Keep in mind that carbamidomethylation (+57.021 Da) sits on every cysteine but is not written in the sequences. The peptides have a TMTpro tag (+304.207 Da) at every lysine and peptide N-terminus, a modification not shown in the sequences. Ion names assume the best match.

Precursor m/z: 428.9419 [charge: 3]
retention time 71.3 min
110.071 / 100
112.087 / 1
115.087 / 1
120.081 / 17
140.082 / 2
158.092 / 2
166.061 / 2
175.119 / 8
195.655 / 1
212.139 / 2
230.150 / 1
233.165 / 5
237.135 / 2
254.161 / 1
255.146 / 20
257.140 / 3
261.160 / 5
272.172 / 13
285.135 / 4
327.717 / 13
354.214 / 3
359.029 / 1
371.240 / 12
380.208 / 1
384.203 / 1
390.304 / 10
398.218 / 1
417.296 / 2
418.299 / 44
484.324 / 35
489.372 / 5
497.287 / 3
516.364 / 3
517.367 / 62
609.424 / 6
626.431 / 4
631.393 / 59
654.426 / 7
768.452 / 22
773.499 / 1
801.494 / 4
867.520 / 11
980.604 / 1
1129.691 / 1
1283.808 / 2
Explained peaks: 110.071 is Imm-H, 517.367 is b2, 631.393 is y5, 418.299 is b1, 484.324 is y4, 768.452 is y6, 255.146 is y2-17, 120.081 is Imm-F, 272.172 is y2, 327.717 is b3^2, 371.240 is y3, 867.520 is y7, 390.304 is a1, 175.119 is y1, 654.426 is b3, 261.160 is FI internal, 233.165 is FI-28 internal, 489.372 is a2, 626.431 is a3, 801.494 is b4, 285.135 is HF internal, 257.140 is HF-28 internal, 354.214 is y3-17, 497.287 is VHFI internal, 237.135 is VH internal, 158.092 is y1-17, 398.218 is HFI internal, 112.087 is Imm-R-17, 773.499 is a4, 384.203 is VHF internal, 254.161 is y2-18
Proposed sequence: IVHFIVPR (confidence 0.99)
Modifications: only the fixed ones | Monoisotopic mass: 1283.8039 Da | Explained intensity: 94% | Bonds covered: 7 of 7 | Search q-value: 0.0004 | Observed mass: 1283.804 Da

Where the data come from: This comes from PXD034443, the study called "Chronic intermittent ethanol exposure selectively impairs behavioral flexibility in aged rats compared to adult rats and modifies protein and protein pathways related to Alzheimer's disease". The sample was prepared from Rattus norvegicus. Sample details: material: hippocampus; time: young adult (8 weeks old at start); tmt mix: ethanol gavage and water gavage rats; fraction: 1. Proteolysis: trypsin. The data come from Q Exactive HF.